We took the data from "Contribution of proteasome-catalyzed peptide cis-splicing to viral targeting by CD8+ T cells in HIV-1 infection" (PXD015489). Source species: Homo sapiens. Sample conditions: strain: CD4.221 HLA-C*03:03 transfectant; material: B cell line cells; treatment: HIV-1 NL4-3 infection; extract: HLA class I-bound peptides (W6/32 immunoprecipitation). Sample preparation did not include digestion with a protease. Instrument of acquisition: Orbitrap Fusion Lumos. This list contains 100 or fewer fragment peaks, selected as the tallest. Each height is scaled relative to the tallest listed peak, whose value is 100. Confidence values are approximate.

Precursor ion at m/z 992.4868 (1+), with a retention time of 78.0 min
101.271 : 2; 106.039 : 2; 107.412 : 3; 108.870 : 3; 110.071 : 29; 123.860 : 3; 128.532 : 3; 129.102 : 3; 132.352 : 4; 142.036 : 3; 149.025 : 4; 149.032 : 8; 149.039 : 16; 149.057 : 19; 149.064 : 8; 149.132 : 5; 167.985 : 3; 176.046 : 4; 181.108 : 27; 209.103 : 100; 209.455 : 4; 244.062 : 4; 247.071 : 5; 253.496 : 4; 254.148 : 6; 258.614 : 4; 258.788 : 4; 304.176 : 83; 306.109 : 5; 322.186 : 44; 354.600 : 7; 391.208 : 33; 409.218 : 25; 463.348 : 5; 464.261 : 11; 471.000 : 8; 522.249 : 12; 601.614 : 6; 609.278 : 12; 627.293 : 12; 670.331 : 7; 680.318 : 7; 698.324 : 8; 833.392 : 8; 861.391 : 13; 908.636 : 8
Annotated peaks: b2 +HA (209.103), b3 +I (322.186), b4 +S (409.218), b6 +MS (627.293), b7 +A (698.324), b8 +Y (861.391), b4-H2O (391.208), b5-H2O (522.249), b6-H2O (609.278), b7-H2O (680.318), a2 (181.108), a7 (670.331), a8 (833.392), int(SMS) (306.109), Imm-H (110.071)
Ranking: {"HAISMSAYL": 0.99}
Mods: none | Precursor error: -0.2 ppm | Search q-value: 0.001 | Organism: Homo sapiens | Precursor neutral mass: 991.480 Da | Stretches of unproven order: H1-A2, M5-S6